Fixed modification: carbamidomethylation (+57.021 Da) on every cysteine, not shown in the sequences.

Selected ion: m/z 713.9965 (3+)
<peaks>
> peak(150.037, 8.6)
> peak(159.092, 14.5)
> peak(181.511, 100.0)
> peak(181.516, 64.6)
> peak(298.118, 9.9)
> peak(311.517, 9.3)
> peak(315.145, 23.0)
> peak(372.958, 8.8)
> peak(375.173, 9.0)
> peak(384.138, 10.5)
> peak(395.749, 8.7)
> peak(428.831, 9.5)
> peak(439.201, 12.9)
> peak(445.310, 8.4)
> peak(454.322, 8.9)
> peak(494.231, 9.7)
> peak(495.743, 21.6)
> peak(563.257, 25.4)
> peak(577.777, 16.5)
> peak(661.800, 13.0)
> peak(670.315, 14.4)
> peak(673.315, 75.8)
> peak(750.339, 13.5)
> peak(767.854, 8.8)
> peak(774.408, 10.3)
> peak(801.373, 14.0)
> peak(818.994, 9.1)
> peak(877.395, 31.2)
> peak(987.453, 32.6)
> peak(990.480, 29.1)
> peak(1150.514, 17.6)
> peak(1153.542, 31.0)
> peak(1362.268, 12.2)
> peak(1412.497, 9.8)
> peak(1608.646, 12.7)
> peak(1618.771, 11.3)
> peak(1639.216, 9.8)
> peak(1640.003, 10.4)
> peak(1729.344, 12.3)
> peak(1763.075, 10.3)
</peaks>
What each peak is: 673.315 y6 | 801.373 y7 | 987.453 y8 | 494.231 y8(2+) | 1150.514 y9 | 563.257 b5 | 375.173 b6(2+) | 877.395 b7 | 439.201 b7(2+) | 990.480 b8 | 495.743 b8(2+) | 1153.542 b9 | 670.315 b10(2+) | 661.800 b10-NH3(2+) | 315.145 int(WQ) | 159.092 imm W
Top candidate: HNDPVWQIYWQPDDAQK
Confidence: 0.90
Modifications: none
Molecular formula: C98H134N26O29
Calculated mass: 2138.9810 Da
Precursor mass error: -6.2 ppm
Intensity explained: 49%
Bonds covered: 7 of 16
Source protein: Uncharacterized protein (CHLRE_12g536550v5, A8IVI0)
Location: 408-424
Protein's organism: Chlamydomonas reinhardtii
Precursor neutral mass: 2138.968 Da
Order not fixed by the main ion series: H1-V5, P12-K17

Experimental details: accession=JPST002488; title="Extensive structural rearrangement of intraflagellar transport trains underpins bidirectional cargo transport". Sample from Chlamydomonas reinhardtii. Experimental condition: strain: CC-4422 (dhc1b-3, mt+); genotype: dhc1b-3 temperature-sensitive dynein-2 heavy chain mutant; material: cilia; treatment: 34 °C for 10 hours, in situ DSSO cross-linking; medium: Tris-acetate-phosphate (TAP); extract: DSSO cross-linked peptides, size exclusion chromatography fraction; fraction: SEC A3. The protease used was trypsin. The measurements were made on Orbitrap Eclipse.